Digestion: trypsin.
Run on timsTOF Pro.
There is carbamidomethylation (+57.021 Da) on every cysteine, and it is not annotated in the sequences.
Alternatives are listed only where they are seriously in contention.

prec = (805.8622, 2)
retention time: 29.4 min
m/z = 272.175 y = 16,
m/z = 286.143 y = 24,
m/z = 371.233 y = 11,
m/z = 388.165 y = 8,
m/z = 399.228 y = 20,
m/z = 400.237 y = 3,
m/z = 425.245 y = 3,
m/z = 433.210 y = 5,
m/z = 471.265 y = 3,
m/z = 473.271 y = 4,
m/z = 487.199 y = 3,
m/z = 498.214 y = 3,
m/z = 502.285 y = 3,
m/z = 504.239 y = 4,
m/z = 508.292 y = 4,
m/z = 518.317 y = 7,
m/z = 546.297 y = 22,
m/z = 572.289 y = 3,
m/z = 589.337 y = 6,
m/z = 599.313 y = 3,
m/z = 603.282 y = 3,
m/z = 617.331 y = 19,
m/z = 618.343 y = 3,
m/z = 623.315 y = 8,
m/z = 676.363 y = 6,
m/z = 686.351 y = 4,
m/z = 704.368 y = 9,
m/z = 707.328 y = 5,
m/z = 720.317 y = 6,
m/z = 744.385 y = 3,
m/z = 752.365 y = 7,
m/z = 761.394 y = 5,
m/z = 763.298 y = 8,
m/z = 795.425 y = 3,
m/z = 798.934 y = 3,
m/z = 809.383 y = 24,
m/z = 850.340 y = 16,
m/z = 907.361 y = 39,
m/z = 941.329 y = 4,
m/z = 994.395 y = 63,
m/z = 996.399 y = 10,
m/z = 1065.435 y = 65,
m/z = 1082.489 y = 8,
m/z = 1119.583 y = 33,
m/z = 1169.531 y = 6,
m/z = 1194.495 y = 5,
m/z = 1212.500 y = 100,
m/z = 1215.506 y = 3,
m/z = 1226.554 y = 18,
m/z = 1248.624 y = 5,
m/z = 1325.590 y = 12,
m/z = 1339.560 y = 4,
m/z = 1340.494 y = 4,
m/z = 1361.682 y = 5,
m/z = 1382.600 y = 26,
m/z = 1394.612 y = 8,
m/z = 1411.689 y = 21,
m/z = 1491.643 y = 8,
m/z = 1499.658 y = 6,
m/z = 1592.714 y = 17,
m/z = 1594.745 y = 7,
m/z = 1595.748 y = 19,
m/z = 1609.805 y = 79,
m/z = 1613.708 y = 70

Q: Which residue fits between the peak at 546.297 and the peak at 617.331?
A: Spacing 71.034 -> alanine (A), residue mass 71.037.

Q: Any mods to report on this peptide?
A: The answer is no.

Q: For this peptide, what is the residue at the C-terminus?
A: Arginine (R).

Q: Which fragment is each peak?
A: 272.18 is y2, 603.28 is y5, 763.30 is y6, 850.34 is y7, 907.36 is y8, 994.40 is y9, 1065.44 is y10, 1212.50 is y11, 1325.59 is y12, 1382.60 is y13, 286.14 is b3, 399.23 is b4, 546.30 is b5, 617.33 is b6, 704.37 is b7, 761.39 is b8, 1339.56 is b13, 1194.50 is y11-H2O, 599.31 is b6-H2O, 686.35 is b7-H2O, 371.23 is a4, 589.34 is a6

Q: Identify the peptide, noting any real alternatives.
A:
  DLGIFASGSCTDDPR [99%]